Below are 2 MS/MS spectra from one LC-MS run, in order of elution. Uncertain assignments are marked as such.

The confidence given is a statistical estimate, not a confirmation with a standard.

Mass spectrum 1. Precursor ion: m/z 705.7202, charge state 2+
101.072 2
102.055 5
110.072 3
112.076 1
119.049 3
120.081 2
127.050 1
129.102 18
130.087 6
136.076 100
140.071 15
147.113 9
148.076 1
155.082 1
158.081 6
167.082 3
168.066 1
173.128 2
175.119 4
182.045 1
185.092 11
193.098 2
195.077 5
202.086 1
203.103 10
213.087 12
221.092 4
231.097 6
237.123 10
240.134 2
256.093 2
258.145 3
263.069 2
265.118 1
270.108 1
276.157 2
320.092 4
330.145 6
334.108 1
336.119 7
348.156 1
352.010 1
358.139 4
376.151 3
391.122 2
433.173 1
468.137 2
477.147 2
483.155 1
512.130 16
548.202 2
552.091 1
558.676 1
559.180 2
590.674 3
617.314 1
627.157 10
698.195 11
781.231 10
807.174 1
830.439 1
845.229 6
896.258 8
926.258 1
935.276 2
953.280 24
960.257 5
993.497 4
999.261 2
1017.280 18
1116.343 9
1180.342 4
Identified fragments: none
Top candidate: none found

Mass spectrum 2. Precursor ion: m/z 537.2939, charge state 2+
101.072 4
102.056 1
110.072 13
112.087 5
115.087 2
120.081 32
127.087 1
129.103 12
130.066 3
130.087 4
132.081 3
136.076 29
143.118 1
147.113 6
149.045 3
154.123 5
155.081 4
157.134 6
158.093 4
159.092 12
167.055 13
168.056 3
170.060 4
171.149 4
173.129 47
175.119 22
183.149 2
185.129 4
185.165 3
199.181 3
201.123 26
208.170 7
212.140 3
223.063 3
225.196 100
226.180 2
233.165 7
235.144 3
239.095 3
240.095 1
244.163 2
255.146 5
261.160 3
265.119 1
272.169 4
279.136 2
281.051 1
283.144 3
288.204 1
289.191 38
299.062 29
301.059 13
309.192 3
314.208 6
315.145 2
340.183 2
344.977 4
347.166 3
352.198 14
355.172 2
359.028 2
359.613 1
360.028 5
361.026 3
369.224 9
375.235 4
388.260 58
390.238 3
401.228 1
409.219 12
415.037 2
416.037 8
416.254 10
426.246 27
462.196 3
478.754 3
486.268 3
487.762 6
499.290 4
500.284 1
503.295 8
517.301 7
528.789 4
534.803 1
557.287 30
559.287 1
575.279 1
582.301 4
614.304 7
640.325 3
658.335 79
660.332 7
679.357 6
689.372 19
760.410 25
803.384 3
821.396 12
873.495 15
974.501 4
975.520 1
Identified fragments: none
Top candidate: unidentified

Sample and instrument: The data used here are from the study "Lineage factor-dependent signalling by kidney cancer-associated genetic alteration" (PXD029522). The biological source of the sample is Homo sapiens. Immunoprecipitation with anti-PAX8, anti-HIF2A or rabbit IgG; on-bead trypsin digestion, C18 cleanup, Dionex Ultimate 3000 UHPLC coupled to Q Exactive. Recorded for this sample: material: cells; health: clear cell renal cell carcinoma; treatment: anti-HIF2A pull-down. Digestion was done with trypsin. Instrument = Q Exactive; fragmentation = HCD.